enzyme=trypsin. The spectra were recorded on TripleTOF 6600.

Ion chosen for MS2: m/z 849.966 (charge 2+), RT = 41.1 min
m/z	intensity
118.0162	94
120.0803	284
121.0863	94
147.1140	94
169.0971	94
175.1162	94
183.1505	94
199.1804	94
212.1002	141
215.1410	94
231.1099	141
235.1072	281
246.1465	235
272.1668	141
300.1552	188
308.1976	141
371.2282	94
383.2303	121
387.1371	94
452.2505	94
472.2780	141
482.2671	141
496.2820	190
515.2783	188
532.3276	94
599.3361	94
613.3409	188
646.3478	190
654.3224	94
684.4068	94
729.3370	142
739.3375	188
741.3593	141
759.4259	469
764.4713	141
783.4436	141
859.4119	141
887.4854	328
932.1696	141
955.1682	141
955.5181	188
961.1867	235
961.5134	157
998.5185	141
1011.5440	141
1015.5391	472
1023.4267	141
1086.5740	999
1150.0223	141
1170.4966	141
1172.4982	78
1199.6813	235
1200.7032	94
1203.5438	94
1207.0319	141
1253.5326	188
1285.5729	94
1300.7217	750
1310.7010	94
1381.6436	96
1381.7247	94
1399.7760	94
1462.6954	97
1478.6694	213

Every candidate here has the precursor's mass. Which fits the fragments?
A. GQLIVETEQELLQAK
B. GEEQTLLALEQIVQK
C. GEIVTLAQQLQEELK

The peptide is GEIVTLAQQLQEELK (C). How many b and y ions match? 2 for A, 2 for B and 11 for C.

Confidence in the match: firm, 99%
Explained peaks:
  147.1140 y1
  646.3478 y5
  759.4259 y6
  887.4854 y7
  1015.5391 y8
  1086.5740 y9
  1199.6813 y10
  1300.7217 y11
  1399.7760 y12
  300.1552 b3
  1310.7010 b12
  371.2282 y3-H2O
  998.5185 y8-NH3
  482.2671 b5-H2O